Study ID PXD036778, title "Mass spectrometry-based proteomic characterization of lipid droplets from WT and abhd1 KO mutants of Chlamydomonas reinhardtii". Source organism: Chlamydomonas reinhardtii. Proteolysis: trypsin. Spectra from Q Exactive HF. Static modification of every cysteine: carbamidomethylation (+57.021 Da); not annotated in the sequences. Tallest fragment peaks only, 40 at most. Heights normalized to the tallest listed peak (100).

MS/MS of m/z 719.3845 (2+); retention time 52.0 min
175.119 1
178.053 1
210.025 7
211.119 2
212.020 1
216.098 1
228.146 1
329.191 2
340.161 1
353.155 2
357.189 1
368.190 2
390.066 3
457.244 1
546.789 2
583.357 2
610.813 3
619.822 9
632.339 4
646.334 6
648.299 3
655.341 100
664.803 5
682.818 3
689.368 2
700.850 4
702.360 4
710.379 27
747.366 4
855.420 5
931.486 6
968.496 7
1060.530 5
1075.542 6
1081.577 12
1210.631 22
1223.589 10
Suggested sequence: ARELLSASLEQAK and a sodium ion in place of a proton (+21.982 Da), position not fixed by the fragments
Match confidence: 90%
From protein: Uncharacterized protein (CHLRE_09g405500v5, A0A2K3DF70)
Location: 137-149
Taxon: Chlamydomonas reinhardtii
Assignments:
211.12 b2-NH3
228.15 b2
329.19 a3
340.16 b3-NH3
357.19 b3
546.79 b10^2+
583.36 b5
610.81 b11^2+
646.33 b12^2+
710.38 precursor-H2O^2+
855.42 y8
968.50 y9
1075.54 b10-NH3
1081.58 y10
1210.63 y11